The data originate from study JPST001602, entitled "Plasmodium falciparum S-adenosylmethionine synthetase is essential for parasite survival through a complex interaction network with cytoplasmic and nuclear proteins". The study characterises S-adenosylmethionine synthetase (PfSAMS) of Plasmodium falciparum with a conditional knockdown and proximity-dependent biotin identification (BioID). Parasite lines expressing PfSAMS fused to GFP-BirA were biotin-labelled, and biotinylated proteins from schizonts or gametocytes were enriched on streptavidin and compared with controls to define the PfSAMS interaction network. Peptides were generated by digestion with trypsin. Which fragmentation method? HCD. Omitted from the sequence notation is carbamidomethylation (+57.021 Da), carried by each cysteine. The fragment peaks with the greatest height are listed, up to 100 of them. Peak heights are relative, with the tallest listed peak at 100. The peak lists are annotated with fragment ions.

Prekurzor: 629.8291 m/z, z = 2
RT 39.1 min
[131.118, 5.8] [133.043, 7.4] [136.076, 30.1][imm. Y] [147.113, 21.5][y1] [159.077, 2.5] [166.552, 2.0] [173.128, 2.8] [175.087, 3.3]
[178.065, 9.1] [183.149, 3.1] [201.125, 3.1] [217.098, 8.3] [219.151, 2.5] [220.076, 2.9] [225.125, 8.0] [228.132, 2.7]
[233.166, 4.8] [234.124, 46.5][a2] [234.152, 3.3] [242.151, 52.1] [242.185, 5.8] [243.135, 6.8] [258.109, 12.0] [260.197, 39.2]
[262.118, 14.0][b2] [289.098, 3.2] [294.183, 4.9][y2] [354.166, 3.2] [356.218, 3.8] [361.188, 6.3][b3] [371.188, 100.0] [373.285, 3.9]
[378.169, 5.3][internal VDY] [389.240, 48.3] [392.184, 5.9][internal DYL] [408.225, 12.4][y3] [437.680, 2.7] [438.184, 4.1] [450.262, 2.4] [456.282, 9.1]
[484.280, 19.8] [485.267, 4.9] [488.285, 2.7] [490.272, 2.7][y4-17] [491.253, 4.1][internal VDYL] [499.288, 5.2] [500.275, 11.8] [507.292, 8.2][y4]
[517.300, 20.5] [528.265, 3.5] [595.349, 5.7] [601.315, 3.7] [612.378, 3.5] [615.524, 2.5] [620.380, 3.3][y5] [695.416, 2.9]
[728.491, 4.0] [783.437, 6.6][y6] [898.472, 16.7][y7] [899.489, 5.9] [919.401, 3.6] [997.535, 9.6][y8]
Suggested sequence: NFVDYLVNFK
Conf.: firm, 99%
Modifications: none; Cleavages seen: 8 of 9; Order not shown by the fragments: N1-F2